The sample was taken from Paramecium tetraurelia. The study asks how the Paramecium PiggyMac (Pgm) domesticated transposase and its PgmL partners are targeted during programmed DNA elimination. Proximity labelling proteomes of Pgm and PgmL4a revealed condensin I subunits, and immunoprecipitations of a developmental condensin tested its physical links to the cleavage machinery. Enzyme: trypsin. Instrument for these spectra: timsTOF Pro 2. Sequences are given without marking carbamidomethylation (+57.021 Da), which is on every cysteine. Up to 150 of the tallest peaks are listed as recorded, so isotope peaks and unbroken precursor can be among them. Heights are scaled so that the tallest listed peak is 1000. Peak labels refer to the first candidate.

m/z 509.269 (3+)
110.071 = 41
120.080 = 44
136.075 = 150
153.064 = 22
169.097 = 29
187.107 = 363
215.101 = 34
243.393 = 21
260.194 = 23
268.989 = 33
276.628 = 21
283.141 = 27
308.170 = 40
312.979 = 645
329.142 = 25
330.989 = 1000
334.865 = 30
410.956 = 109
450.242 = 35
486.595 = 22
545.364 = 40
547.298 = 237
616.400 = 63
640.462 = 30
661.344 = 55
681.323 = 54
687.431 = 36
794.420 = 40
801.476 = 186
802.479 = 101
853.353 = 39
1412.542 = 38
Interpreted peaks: 110.07 [immonium H], 120.08 [immonium F], 308.17 [b3], 450.24 [y3], 547.30 [y4], 661.34 [y5], 681.32 [b6], 794.42 [b7]
Putative IDs:
1. LGHPEFLANPFQR (confidence 99%)
PTMs: none; Calculated monoisotopic mass: 1524.7837 Da; Explained intensity: 15%; Bonds covered: 6 of 12; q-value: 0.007